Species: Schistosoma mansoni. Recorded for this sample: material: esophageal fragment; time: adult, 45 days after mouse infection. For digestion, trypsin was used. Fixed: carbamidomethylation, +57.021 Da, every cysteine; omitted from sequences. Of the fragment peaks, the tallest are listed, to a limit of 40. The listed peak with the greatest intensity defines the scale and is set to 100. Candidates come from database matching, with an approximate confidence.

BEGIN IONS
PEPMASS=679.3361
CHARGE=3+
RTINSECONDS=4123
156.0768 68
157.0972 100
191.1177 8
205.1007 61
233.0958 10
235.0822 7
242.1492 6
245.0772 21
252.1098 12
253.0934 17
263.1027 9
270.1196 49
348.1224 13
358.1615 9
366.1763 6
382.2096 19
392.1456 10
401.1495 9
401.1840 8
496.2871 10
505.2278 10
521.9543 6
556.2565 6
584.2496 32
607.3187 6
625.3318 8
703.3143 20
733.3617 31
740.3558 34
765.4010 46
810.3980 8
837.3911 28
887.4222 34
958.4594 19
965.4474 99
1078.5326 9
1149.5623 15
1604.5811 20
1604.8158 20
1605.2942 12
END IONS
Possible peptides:
* TMDVHPGVQLAFDEILNH (0.99)
Chemical formula: C90H138N24O28S
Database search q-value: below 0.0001
Protein match: AP complex subunit beta (A0A3Q0KED0)
Protein positions: 965-982
Protein's organism: Schistosoma mansoni
Peaks accounted for: 156.0768 y1, 157.0972 internal-GV, 205.1007 a2, 233.0958 b2, 242.1492 internal-QL, 245.0772 internal-DE, 252.1098 y2-H2O, 253.0934 y2-NH3, 263.1027 internal-FD, 270.1196 y2, 348.1224 b3, 358.1615 internal-DEI, 366.1763 y3-NH3, 382.2096 internal-PGVQ, 392.1456 internal-FDE, 496.2871 y4, 505.2278 internal-FDEI, 556.2565 a5, 584.2496 b5, 607.3187 y5-H2O, 625.3318 y5, 740.3558 y6, 837.3911 b8, 887.4222 y7, 958.4594 y8, 965.4474 b9, 1078.5326 b10, 1149.5623 b11